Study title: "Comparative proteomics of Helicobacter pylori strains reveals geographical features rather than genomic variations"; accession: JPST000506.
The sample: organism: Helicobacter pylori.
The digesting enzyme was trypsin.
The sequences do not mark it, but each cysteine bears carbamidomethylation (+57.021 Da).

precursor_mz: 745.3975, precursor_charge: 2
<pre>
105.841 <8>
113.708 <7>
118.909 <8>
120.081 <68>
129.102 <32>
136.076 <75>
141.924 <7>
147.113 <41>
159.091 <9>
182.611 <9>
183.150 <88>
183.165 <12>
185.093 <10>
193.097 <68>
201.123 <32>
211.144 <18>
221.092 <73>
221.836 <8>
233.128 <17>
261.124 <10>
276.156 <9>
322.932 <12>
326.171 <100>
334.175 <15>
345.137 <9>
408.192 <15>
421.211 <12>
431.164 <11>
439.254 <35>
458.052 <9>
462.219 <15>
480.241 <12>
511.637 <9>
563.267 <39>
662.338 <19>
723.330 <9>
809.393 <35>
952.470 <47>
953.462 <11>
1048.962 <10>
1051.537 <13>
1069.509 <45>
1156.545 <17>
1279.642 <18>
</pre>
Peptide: PLDLVSSQGIGFEK [very strong, 99%]
Monoisotopic mass: 1488.7824 Da
Backbone bonds with an ion: 7 of 13
Order not fixed by the main ion series: P1-L2, S6-I10, G11-F12
Peak annotations: 120.081: imm(F); 129.102: y_1-H2O; 147.113: y_1; 183.150: a_2; 211.144: b_2; 276.156: y_2; 326.171: b_3; 439.254: b_4; 480.241: y_4; 952.470: y_9; 1051.537: y_10; 1279.642: y_12